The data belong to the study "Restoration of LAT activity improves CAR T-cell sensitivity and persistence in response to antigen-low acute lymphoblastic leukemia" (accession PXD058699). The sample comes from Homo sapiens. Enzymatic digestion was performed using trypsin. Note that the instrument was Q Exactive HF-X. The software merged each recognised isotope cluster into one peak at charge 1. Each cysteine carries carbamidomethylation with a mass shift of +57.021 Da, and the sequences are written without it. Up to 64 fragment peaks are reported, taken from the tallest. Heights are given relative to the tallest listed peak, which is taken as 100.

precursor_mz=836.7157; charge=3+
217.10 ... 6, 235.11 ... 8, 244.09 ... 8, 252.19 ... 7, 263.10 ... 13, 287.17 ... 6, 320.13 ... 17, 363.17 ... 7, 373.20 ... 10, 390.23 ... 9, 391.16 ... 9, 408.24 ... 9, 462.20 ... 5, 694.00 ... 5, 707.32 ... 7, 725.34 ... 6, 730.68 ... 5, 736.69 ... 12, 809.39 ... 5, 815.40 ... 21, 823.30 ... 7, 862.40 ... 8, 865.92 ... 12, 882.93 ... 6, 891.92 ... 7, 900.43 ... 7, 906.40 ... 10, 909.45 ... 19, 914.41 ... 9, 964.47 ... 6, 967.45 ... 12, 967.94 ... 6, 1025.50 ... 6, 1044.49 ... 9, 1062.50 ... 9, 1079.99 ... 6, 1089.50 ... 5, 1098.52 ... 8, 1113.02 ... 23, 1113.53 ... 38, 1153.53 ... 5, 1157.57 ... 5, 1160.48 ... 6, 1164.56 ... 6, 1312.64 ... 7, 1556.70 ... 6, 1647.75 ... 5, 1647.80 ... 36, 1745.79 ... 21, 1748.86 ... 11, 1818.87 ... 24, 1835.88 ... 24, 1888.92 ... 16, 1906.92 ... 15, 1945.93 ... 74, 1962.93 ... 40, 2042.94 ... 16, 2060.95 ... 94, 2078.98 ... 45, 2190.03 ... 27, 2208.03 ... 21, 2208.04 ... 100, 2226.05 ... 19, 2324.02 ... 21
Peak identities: internal-DGA at 244.09, y2+ at 252.19, internal-FDG at 320.13, y7-H3PO4++ at 363.17, internal-FDGA at 391.16, y4-H2O+ at 408.24, y7-H3PO4+ at 725.34, y7+ at 823.30, y10-H3PO4+ at 1062.50, b21-H3PO4++ at 1079.99, b11+ at 1098.52, y21-H3PO4++ at 1113.53, y10+ at 1160.48, y12-H3PO4+ at 1312.64, y15-H3PO4+ at 1647.80, y15+ at 1745.79, y16-H3PO4+ at 1748.86, y17-H3PO4+ at 1835.88, y18-H3PO4+ at 1906.92, y20-H3PO4+ at 2078.98, y21-H3PO4+ at 2226.05, y21+ at 2324.02
Leading candidate: AIFDGASTPTHHLSLHS(ph)DDSSTK(+4)
Confidence in the match: 35%
Lower-ranked matches: AIFDGASTPTHHLSLHSDDSS(ph)TK(+4), 30%; AIFDGASTPTHHLSLHSDDS(ph)STK(+4), 20%
Same sequence; the site is what is uncertain.
Taxon: Homo sapiens